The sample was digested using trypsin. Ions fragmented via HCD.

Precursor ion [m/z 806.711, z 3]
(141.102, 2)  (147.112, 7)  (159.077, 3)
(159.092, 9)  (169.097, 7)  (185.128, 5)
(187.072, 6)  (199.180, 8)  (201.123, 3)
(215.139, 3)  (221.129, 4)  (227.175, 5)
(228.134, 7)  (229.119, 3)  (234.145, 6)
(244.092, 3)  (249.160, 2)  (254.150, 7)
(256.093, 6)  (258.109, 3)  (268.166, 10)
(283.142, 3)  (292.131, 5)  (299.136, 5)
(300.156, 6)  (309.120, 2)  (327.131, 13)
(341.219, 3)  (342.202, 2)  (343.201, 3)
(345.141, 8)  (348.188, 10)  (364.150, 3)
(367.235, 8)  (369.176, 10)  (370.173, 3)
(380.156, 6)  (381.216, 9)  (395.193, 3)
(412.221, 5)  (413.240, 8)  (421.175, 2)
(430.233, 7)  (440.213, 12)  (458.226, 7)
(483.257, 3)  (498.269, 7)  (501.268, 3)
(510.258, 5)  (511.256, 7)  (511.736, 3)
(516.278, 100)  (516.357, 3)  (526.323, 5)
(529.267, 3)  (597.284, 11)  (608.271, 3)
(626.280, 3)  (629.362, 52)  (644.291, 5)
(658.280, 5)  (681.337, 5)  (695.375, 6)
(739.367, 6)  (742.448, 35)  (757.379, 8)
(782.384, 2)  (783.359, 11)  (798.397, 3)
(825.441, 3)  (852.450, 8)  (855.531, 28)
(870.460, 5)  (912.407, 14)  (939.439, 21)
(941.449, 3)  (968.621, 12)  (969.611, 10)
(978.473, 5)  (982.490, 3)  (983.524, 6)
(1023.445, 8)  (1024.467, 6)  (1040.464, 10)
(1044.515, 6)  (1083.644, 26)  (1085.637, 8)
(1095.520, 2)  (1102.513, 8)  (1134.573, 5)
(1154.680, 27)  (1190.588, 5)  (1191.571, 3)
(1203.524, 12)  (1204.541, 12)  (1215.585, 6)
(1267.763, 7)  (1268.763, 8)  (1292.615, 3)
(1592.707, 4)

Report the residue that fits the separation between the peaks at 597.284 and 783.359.
Gap of 186.075 observed, consistent with residue mass 186.079 for tryptophan (W).

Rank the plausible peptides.
PAVVAGAEEDYLYQEWSEFSK
Estimated confidence: near certain, 99%
Next best: nothing close

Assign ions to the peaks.
147.112 (y1), 234.145 (y2), 381.216 (y3), 510.258 (y4), 597.284 (y5), 783.359 (y6), 912.407 (y7), 1040.464 (y8), 1203.524 (y9), 169.097 (b2), 268.166 (b3), 367.235 (b4), 695.375 (b8), 939.439 (b10), 1102.513 (b11), 1215.585 (b12), 1023.445 (y8-NH3), 511.736 (y8-H2O++), 141.102 (a2), 228.134 (VAG internal), 258.109 (GAE internal), 341.219 (AVVA internal), 364.150 (SEF internal), 159.092 (imm(W))

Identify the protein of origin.
Uncharacterized protein (Bd0882, Q6MPH2, Bdellovibrio bacteriovorus), residues 65 to 85.

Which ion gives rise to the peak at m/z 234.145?
The annotation at m/z 234.145 is y2, which stands for the last 2 residues (SK), charge 1+.

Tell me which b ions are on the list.
b2, b3, b4, b8, b10, b11 and b12.

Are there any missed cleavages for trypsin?
No, none.